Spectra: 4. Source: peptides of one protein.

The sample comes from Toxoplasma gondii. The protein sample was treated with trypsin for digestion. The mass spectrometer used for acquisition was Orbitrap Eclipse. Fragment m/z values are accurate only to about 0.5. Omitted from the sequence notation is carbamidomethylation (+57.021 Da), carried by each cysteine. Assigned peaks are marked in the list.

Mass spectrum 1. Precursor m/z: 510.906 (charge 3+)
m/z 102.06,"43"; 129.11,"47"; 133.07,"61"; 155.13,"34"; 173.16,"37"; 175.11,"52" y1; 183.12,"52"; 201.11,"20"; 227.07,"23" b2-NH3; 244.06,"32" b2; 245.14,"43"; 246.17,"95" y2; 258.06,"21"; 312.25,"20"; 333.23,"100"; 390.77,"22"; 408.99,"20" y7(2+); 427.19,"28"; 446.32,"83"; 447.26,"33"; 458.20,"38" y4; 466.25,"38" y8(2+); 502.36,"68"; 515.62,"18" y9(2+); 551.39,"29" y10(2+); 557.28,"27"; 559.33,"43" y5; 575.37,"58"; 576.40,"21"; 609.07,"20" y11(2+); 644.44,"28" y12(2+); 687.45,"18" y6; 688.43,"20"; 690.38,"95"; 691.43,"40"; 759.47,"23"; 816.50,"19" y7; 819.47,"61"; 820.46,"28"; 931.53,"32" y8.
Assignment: DQADAVDEKTPDAR (prob. 99%)

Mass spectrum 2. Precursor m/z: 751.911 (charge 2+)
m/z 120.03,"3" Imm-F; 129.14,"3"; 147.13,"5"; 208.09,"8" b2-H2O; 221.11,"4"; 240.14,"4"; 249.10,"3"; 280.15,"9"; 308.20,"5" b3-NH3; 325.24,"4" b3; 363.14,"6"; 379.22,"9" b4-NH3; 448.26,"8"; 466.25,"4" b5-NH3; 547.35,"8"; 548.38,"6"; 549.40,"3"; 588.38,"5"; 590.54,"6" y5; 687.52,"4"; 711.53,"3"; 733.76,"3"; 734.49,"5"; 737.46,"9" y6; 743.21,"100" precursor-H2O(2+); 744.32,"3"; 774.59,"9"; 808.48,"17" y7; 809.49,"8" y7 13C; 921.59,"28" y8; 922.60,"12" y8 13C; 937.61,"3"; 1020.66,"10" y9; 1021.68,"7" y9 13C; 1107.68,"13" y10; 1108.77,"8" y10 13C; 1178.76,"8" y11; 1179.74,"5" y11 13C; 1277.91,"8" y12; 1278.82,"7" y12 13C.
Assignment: QPVASVLAFFNGPR (prob. 99%)

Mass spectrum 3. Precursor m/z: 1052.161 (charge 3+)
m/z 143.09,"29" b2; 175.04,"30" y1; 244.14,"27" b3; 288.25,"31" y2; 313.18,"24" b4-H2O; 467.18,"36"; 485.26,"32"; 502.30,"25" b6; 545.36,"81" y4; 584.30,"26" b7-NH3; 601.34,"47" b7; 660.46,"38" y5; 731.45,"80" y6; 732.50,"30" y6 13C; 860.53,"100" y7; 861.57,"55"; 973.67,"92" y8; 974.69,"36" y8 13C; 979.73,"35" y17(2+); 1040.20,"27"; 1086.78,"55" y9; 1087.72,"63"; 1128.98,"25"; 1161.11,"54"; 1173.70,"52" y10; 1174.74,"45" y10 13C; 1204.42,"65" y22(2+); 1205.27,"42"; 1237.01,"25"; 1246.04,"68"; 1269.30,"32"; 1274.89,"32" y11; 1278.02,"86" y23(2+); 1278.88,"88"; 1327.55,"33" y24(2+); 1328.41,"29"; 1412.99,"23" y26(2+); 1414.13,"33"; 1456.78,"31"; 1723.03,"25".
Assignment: AATSGNVFSFAGSHVEGNM[Oxidation]TSLIEADQEIR (prob. 99%)

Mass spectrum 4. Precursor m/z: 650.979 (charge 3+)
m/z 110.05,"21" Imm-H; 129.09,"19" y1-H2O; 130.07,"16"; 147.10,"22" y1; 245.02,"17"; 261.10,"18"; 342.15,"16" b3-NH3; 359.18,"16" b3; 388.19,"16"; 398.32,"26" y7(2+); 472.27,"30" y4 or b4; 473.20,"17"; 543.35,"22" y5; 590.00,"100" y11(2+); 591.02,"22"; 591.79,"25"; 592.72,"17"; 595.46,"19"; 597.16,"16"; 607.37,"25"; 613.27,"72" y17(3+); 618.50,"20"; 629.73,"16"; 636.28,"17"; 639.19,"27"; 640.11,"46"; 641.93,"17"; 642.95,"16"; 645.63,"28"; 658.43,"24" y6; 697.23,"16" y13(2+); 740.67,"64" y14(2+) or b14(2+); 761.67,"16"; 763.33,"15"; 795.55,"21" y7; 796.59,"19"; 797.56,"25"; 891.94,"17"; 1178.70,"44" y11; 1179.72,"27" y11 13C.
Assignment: NPM[Oxidation]LSDVPASQHDAPVEK (prob. 99%)

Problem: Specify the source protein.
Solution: Transmembrane protein (TGME49_213610, S8F907).

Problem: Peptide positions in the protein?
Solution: NPMLSDVPASQHDAPVEK (355-372), AATSGNVFSFAGSHVEGNMTSLIEADQEIR (629-658), QPVASVLAFFNGPR (662-675), DQADAVDEKTPDAR (805-818).

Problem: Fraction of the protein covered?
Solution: Together they cover 76 out of 1015 residues (7%).